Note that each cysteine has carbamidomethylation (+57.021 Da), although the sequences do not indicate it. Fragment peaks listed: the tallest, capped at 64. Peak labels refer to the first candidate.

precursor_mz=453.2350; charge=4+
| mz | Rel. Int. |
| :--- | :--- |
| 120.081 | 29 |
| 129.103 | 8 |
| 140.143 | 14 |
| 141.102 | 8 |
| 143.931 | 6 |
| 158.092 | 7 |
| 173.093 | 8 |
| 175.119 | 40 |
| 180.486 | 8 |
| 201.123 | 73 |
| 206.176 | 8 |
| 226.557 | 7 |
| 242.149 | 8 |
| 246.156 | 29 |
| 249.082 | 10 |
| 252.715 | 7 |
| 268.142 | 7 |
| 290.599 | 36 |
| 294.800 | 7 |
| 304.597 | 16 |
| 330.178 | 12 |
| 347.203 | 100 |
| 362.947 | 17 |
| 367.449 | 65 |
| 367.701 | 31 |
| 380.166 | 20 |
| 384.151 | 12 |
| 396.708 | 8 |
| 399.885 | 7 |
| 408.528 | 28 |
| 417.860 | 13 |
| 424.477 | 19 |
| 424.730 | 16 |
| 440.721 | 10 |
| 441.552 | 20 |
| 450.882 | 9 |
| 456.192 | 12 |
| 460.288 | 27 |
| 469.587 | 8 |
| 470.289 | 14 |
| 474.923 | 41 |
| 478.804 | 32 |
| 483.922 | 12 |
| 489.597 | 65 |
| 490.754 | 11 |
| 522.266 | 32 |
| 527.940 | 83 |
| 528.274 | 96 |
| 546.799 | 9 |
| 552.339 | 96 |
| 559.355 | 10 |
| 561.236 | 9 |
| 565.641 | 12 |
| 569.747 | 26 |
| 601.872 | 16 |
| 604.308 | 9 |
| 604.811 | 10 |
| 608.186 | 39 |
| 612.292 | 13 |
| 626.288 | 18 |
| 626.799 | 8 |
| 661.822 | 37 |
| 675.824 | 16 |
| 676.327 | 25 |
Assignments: none made
First choice: none found
Measured neutral mass: 1808.911 Da

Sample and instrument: Protein digestion was performed with trypsin. The spectra come from Orbitrap Exploris 480, and fragmentation was by HCD.